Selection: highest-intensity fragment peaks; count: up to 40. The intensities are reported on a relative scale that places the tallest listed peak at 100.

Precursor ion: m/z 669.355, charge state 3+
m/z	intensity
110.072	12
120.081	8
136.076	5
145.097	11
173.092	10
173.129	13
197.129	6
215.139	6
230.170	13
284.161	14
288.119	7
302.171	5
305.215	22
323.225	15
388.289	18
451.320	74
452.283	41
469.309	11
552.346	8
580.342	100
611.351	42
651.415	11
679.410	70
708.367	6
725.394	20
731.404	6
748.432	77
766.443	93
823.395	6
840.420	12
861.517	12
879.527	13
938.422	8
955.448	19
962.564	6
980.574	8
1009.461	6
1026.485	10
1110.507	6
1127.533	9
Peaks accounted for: {"y1 +K(+304.21)": 451.320, "y2 +C(+57.02)": 611.351, "y3 +N": 725.394, "y4 +D": 840.420, "y5 +D": 955.448, "y6 +A": 1026.485, "y7 +T": 1127.533, "b1 +(+304.21)-F": 452.283, "b2 +Q": 580.342, "b3 +V": 679.410, "b4 +S": 766.443, "b5 +I": 879.527, "b6 +T": 980.574, "y3-NH3": 708.367, "y4-NH3": 823.395, "y5-NH3": 938.422, "y6-NH3": 1009.461, "y7-NH3": 1110.507, "b4-H2O": 748.432, "b5-H2O": 861.517, "b6-H2O": 962.564, "a2": 552.346, "a3": 651.415, "internal TA-CO": 145.097, "internal TA": 173.092, "internal IT-H2O": 197.129, "internal IT": 215.139, "internal SIT-H2O": 284.161, "internal TAD": 288.119, "internal SIT": 302.171, "imm F": 120.081, "cleaved tag": 305.215}
Top candidate: (+304.21)-FQVSITADDNC(+57.02)K(+304.21) (99%)
PTMs: a TMTpro tag on the N-terminus, carbamidomethylation on C11 and a TMTpro tag on K12
Matched intensity: 89%
Cleavages seen: 11 of 11
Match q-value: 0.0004
Protein match: Blood vessel epicardial substance (BVES, A0A9F2MYN1)
Location: 214-225
Organism: Python bivittatus
Precursor neutral mass: 2005.043 Da

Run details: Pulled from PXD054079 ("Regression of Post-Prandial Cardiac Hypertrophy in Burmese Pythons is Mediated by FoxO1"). Sample from Python bivittatus. Conditions of this sample: material: heart ventricle tissue; mixed: pooled feeding timepoints (TMT multiplex). Proteolysis was carried out with trypsin. Instrument | Q Exactive HF-X. Processing: isotope clusters collapsed and converted to charge 1; other peaks left as measured.